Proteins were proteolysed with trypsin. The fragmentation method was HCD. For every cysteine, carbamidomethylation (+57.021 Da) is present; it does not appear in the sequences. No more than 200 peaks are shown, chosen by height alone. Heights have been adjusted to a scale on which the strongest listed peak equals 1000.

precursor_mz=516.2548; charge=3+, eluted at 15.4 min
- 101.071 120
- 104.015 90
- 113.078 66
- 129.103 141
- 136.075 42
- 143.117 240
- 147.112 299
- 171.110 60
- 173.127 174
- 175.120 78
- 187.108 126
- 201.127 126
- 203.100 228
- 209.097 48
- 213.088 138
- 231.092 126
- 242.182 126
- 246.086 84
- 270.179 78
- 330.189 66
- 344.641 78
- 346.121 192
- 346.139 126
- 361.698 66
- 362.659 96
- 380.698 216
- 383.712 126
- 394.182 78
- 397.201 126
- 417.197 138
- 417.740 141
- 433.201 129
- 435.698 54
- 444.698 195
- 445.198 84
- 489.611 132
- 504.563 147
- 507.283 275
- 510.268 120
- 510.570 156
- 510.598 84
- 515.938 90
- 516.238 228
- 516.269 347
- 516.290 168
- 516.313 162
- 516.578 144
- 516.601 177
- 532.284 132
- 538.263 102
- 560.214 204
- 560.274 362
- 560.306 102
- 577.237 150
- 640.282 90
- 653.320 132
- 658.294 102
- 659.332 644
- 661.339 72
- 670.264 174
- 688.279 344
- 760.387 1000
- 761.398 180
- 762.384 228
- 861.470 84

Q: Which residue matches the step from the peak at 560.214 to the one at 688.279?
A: Gap of 128.065 observed, consistent with residue mass 128.059 for glutamine (Q).

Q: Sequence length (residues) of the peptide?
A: It contains 13 residues.

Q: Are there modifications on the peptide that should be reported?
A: No, nothing to report.

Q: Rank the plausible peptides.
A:
* TEDVDQVTVYSYK (confidence 0.90)

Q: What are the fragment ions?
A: 147.112 y1, 397.201 y3, 560.274 y4, 659.332 y5, 760.387 y6, 380.698 y6²⁺, 231.092 b2, 346.121 b3, 560.214 b5, 688.279 b6, 213.088 b2-H2O, 670.264 b6-H2O, 203.100 a2, 510.570 precursor-NH3³⁺, 101.071 imm. Q, 136.075 imm. Y

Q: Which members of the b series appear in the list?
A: b2, b3, b5 and b6.